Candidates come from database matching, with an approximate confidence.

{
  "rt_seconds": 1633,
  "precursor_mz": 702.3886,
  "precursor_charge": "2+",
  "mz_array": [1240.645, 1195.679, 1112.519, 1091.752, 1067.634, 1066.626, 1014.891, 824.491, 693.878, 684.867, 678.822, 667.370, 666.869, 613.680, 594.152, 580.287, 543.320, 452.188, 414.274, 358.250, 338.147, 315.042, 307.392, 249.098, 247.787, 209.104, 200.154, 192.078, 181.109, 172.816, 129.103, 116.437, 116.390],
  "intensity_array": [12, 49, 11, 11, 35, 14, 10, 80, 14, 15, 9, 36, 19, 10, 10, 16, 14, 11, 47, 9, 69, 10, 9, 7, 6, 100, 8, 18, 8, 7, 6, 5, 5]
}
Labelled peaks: {"y4": 414.274, "y5": 543.320, "y8": 824.491, "y10": 1066.626, "y11": 1195.679, "y12^2": 666.869, "b2": 209.104, "b3": 338.147, "b4": 452.188, "b5": 580.287, "y1-H2O": 129.103, "b12-NH3": 1240.645, "a2": 181.109, "p-NH3^2": 693.878}
Hits: {"AHENKPLAQ[+0.9840]GPLK": 0.99}
Modifications: deamidation on Q9 | Theoretical neutral mass: 1402.7569 Da | Mass error: +4.1 ppm | Share of listed intensity explained: 67% | Protein: Cytosolic 5'-nucleotidase 1A (NT5C1A, Q9BXI3) | Measured neutral mass: 1402.763 Da | Order not shown by the fragments: P6-A8, G10-K13

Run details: This sample is of Homo sapiens origin. Digestion: trypsin. For these spectra the fragmentation method was HCD.